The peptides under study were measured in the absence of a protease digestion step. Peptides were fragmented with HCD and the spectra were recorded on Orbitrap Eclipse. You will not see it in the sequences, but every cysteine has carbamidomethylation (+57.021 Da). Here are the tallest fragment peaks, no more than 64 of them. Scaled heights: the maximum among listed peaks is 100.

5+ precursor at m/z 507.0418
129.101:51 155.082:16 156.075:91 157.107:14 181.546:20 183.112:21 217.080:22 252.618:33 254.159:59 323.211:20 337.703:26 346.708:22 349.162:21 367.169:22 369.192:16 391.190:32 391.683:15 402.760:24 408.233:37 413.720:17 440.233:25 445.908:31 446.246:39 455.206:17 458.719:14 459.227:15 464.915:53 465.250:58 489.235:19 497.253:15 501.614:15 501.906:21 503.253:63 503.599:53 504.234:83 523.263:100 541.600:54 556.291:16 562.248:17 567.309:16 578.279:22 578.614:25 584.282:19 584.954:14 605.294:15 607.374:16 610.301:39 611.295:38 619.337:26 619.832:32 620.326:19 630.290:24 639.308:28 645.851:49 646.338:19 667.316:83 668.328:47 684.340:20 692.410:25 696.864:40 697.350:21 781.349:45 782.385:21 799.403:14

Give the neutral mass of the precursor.
Result 2530.173 Da; calc: (m/z − 1.00728) × 5.

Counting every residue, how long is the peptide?
24 residues in total.

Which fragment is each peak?
m/z 156.075: y1
m/z 504.234: y5
m/z 252.618: y5²⁺
m/z 413.720: y8²⁺
m/z 619.832: y11²⁺
m/z 445.908: y12³⁺
m/z 696.864: y13²⁺
m/z 464.915: y13³⁺
m/z 503.253: y14³⁺
m/z 541.600: y15³⁺
m/z 584.282: y16³⁺
m/z 254.159: b2
m/z 408.233: b4
m/z 523.263: b5
m/z 610.301: b6
m/z 667.316: b7
m/z 781.349: b8
m/z 391.190: b8²⁺
m/z 455.206: b9²⁺
m/z 155.082: int. PG
m/z 349.162: int. PGGH
m/z 446.246: y12³⁺ iso1
m/z 465.250: y13³⁺ iso1

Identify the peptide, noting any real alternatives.
RPPGDSGNQDDGPQQRPPKPGGHH - 99%